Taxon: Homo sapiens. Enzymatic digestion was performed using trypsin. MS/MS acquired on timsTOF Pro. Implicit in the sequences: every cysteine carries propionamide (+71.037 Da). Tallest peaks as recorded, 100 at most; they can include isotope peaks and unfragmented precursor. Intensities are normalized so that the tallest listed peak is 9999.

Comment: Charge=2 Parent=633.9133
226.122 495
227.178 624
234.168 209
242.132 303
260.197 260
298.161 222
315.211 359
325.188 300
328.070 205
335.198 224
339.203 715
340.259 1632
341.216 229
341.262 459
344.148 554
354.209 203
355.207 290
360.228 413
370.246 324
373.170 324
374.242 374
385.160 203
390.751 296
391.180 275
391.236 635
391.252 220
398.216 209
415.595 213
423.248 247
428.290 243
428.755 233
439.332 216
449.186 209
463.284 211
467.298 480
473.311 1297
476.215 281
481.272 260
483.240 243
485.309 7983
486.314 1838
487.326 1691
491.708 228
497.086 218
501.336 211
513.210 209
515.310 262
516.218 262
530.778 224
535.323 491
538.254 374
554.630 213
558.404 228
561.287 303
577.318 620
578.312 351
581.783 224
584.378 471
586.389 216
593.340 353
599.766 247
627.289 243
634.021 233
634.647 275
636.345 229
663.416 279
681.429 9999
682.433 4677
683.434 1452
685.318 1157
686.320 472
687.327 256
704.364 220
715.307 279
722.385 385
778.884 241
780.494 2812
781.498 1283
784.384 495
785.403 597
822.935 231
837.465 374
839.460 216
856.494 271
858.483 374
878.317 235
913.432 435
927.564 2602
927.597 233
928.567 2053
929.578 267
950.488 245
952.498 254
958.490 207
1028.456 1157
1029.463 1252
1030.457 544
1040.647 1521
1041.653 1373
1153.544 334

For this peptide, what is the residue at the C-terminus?
Lysine (K).

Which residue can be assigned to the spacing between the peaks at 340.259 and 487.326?
The gap equals 147.067 and corresponds to phenylalanine (F), which has a residue mass of 147.068.

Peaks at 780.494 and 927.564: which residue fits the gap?
For a gap of 147.070, the match is phenylalanine (F), with residue mass 147.068.

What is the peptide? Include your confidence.
IIIFVPVPQLK
Certainty: 99%
Runners-up: -

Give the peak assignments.
y(6) = 681.429; y(4) = 485.309; y(6) iso1 = 682.433; y(7) = 780.494; y(8) = 927.564; y(8) iso1 = 928.567; y(4) iso1 = 486.314; b(4) = 487.326; b(3) = 340.259; y(9) = 1040.647; y(6) iso2 = 683.434; y(9) iso1 = 1041.653; internal IIFV = 473.311; y(7) iso1 = 781.498; internal PQL = 339.203; b(2) = 227.178; internal PVPQL = 535.323; y(4)-18 = 467.298; y(5) = 584.378; b(3) iso1 = 341.262; internal IFV = 360.228; internal IIF = 374.242; y(3)-18 = 370.246; internal VPQ = 325.188; y(7)^2+ = 390.751; y(8) iso2 = 929.578; y(2) = 260.197; y(6)^2+ = 341.216; a(5) = 558.404; y(7)^2+ iso1 = 391.252; b(5) = 586.389